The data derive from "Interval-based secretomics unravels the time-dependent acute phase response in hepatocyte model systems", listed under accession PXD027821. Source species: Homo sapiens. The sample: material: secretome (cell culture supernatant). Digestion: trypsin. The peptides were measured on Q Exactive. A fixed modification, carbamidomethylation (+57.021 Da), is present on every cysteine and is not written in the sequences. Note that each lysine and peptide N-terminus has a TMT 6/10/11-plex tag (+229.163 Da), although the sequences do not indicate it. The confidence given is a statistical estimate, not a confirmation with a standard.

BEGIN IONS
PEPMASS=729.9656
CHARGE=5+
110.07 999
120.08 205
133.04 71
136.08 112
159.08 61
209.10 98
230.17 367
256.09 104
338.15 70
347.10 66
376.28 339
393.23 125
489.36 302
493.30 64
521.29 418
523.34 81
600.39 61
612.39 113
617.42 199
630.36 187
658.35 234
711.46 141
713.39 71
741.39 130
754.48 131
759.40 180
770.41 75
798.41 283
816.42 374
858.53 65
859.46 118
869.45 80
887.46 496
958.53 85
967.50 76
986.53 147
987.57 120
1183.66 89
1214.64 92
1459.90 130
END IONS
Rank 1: YQHTGAVLDCAFYDPTHAWSGGLDHQLK
Match probability: 0.90
Also possible: -
Calculated monoisotopic mass: 3644.7876 Da | Precursor error: +1.1 ppm | Matched intensity: 85% | Bond coverage: 13 of 27 | Protein match: Mitotic checkpoint protein BUB3 (BUB3, O43684) | Protein positions: 53-80 | Precursor neutral mass: 3644.792 Da
Assigned peaks:
110.07: Imm-H
120.08: Imm-F
133.04: Imm-C(cam)
136.08: Imm-Y
159.08: internal TG
209.10: internal HA
230.17: tag ion
347.10: internal DCA
376.28: y1
393.23: b1
489.36: y2
493.30: a2
521.29: b2
600.39: y3-NH3
617.42: y3
630.36: a3
658.35: b3
741.39: b4-H2O
754.48: y4
759.40: b4
798.41: b5-H2O
816.42: b5
859.46: a6
869.45: b6-H2O
887.46: b6
958.53: a7
986.53: b7
1183.66: y9
1214.64: b9